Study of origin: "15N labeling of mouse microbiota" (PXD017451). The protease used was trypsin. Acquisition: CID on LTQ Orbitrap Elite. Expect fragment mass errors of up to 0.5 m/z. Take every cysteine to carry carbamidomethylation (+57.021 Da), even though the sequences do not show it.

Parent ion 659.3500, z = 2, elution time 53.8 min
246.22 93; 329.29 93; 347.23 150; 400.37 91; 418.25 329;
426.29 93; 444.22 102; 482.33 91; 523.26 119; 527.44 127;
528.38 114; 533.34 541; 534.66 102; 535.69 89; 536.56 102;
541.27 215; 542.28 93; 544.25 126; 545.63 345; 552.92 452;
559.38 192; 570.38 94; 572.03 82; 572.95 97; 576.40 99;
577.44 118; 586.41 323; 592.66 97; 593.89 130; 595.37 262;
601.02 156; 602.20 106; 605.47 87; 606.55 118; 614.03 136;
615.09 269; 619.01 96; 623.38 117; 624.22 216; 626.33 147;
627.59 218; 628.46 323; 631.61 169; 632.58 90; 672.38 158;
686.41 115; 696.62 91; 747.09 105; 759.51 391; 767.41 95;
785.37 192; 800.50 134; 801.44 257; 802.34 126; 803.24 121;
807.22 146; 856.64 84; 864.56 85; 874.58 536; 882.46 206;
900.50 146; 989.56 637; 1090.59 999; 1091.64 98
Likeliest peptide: AGVTDDILDATVK (confidence 99%)
Calculated mass: 1316.6824 Da | Mass error: +2.3 ppm | Explained intensity: 50% | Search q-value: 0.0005 | Measured neutral mass: 1316.685 Da
Assignments:
* 246.22 = y2
* 329.29 = b4 or y3-H2O
* 347.23 = y3
* 418.25 = y4
* 426.29 = b5-H2O
* 444.22 = b5
* 533.34 = y5
* 541.27 = b6-H2O
* 542.28 = b6-H2O+i
* 545.63 = y10²⁺
* 559.38 = b6
* 595.37 = y11²⁺
* 672.38 = b7
* 759.51 = y7
* 767.41 = b8-H2O
* 785.37 = b8
* 874.58 = y8
* 882.46 = b9-H2O
* 900.50 = b9
* 989.56 = y9
* 1090.59 = y10
* 1091.64 = y10+i